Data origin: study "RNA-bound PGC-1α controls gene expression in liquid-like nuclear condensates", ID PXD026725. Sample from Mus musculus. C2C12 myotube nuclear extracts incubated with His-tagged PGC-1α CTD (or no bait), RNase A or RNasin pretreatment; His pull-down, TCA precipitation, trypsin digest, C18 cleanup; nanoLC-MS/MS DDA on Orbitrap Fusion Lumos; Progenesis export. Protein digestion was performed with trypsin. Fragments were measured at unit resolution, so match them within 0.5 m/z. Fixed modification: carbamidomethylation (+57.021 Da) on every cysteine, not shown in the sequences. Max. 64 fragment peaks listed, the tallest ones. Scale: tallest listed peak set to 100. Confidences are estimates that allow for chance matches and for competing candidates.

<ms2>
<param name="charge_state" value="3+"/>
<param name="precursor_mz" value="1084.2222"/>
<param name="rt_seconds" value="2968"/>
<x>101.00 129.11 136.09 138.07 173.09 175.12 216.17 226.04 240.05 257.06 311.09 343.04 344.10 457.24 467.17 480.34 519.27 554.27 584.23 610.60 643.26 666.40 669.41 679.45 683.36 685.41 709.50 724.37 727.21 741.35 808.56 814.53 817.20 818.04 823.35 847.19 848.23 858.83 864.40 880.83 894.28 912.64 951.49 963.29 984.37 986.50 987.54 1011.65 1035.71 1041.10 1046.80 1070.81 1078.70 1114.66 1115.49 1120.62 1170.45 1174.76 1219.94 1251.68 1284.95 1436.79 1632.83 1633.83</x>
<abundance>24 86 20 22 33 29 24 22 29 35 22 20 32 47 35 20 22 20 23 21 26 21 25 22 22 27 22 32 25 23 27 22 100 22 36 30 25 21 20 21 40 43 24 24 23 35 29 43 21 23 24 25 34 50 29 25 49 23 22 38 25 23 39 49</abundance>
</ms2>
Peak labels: 175.12 -> y_1, 467.17 -> y_3, 709.50 -> y_5, 823.35 -> y_6, 986.50 -> y_7, 1114.66 -> y_8, 1251.68 -> y_9, 683.36 -> y_10++, 1436.79 -> y_11, 1632.83 -> y_13, 817.20 -> y_13++, 880.83 -> y_14++, 1120.62 -> y_18++, 1170.45 -> y_19++, 1219.94 -> y_20++, 1046.80 -> y_26+++, 457.24 -> b_4, 685.41 -> b_6, 912.64 -> b_8, 1011.65 -> b_9, 858.83 -> b_15++, 311.09 -> b_3-H2O, 173.09 -> a_2, 1078.70 -> precursor-H2O+++, 136.09 -> immonium Y, 1115.49 -> y_8 isotope, 1633.83 -> y_13 isotope
Possible identities:
* LSQQLDKVVTTNYKPVANHQYNIEYER (secure, 99%)
Modifications: none; Formula: C144H224N40O46; Calculated mass: 3249.6418 Da; Precursor mass error: +0.9 ppm; Protein match: General transcription factor IIF subunit 2 (Gtf2f2, Q8R0A0); Organism: Mus musculus; Measured neutral mass: 3249.645 Da